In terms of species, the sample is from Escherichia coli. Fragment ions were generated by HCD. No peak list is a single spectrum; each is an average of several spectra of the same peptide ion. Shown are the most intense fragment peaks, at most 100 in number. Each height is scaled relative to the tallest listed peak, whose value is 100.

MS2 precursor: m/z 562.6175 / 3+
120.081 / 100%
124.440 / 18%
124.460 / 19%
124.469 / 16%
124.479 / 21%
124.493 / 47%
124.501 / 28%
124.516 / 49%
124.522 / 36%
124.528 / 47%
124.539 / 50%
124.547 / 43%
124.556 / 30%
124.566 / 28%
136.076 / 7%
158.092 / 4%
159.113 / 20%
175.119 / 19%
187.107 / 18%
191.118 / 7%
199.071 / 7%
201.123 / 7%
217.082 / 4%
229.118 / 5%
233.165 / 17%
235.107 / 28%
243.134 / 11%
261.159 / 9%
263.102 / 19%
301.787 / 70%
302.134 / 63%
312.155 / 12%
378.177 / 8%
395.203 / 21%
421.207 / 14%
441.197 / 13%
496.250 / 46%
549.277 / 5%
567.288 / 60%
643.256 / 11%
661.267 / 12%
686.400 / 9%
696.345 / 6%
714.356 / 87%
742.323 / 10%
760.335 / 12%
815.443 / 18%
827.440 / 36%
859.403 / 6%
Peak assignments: {"120.081": "Imm-F", "136.076": "Imm-Y", "158.092": "y1-NH3", "175.119": "y1", "199.071": "b2-H2O", "217.082": "b2", "302.134": "internal-SDV", "312.155": "b3-H2O", "378.177": "y3-NH3", "395.203": "y3", "441.197": "b4-H2O", "496.250": "y4", "549.277": "y5-H2O", "567.288": "y5", "643.256": "b6-H2O", "661.267": "b6", "696.345": "y6-H2O", "714.356": "y6", "742.323": "b7-H2O", "760.335": "b7", "827.440": "y7", "859.403": "b8"}
Peptide: ESLESDVVIFATGYR
Confidence in the match: confident, 99%
Not ruled out: none in contention
Modifications: none | Formula: C75H116N18O26 | Calculated mass: 1684.8308 Da | Share of listed intensity explained: 45% | Residues whose order the peaks leave open: E1-S2, L3-D6, G13-Y14